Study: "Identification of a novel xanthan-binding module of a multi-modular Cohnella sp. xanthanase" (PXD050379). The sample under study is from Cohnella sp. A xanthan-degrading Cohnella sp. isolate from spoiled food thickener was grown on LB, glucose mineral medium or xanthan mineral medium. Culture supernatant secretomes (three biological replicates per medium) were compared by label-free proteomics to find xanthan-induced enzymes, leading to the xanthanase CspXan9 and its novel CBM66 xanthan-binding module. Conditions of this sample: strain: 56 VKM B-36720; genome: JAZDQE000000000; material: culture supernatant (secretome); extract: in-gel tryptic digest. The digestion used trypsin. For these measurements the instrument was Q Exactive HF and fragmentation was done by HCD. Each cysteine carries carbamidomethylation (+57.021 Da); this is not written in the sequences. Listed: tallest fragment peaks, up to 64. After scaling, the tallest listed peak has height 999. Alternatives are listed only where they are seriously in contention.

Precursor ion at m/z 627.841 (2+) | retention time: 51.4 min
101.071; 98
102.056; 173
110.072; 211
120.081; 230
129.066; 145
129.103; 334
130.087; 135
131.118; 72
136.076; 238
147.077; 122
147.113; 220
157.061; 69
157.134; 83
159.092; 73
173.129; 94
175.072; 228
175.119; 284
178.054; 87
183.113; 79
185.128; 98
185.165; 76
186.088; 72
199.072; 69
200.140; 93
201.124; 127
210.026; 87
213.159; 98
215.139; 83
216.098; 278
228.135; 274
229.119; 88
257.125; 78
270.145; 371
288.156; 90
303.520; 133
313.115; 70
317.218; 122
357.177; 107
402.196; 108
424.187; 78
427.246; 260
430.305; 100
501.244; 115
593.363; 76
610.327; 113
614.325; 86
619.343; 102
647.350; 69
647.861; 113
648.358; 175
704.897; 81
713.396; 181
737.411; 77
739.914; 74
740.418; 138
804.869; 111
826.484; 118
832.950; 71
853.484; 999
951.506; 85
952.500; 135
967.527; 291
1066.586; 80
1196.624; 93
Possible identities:
1. SSLNPYYLGLK (prob. 0.99)
Monoisotopic mass: 1253.6656 Da
Intensity explained: 41%
Cleavages seen: 7 of 10
Observed mass: 1253.667 Da
Order taken from the database: P5-Y6, G9-L10
Explained peaks: {"y(1)-H2O": 129.103, "y(1)-NH3": 130.087, "Y immonium": 136.076, "a(2)": 147.077, "y(1)": 147.113, "b(2)-H2O": 157.061, "b(2)": 175.072, "b(3)-H2O": 270.145, "b(3)": 288.156, "y(3)": 317.218, "b(4)": 402.196, "int PYY": 424.187, "y(7)++": 427.246, "y(4)": 430.305, "y(5)": 593.363, "y(7)": 853.484, "y(8)": 967.527}
Likely also present: VDTLIVIPNDR/2 at m/z 627.86, with y(1) 175.119, y(4) 501.244, y(5) 614.325, y(6) 713.396, y(7) 826.484